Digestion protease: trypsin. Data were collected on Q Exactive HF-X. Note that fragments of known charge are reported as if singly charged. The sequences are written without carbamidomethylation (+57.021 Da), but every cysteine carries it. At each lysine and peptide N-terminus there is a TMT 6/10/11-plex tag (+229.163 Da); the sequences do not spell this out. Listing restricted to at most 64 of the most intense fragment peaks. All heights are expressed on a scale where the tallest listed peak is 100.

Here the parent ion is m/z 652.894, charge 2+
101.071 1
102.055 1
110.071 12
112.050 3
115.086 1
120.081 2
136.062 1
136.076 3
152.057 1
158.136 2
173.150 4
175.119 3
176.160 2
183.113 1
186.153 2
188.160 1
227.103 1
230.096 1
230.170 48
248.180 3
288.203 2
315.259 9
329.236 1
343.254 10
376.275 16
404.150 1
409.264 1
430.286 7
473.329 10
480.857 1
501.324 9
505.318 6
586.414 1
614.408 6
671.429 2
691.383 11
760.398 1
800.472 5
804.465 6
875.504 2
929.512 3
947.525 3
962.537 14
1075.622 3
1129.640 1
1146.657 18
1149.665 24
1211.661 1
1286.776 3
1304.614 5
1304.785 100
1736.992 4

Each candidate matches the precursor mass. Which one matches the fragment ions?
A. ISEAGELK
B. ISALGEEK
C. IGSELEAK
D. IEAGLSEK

The answer is B. Matched b and y ions by option: 6 for A, 13 for B, 4 for C and 6 for D.

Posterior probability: 0.99
Annotation:
immonium E: 102.055
intact tag: 230.170
a1: 315.259
b1: 343.254
y1: 376.275
b2: 430.286
a3: 473.329
b3: 501.324
y2: 505.318
a4: 586.414
b4: 614.408
b5: 671.429
y4: 691.383
b6: 800.472
y5: 804.465
y6: 875.504
b7: 929.512
y7: 962.537
prec: 1304.785